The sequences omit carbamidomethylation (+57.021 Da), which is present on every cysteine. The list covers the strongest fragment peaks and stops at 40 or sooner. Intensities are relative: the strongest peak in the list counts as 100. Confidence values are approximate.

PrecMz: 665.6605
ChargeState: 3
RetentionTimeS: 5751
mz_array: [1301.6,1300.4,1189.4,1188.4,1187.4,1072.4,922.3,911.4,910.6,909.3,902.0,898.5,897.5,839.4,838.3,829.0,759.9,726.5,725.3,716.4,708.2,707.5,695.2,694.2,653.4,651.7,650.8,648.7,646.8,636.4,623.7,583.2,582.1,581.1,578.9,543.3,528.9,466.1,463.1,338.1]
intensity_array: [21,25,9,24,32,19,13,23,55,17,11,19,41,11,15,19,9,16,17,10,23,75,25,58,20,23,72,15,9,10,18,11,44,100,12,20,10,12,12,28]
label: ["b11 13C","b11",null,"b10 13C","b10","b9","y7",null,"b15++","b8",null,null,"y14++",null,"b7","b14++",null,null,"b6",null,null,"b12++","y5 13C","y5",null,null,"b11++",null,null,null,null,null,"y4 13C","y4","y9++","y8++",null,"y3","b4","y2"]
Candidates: {"VTYVDFLAYDILDQYR at M+1": 0.90}
Modifications: none
Elemental formula: C94H136N20O28
Monoisotopic mass: 1992.9833 Da
Share of listed intensity explained: 75%
Backbone bonds with an ion: 12 of 15
Neutral mass: 1993.960 Da (M+1 peak)

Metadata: The protease used was trypsin. Peptides were fragmented with CID. Fragments were measured at unit resolution, so match them within 0.5 m/z.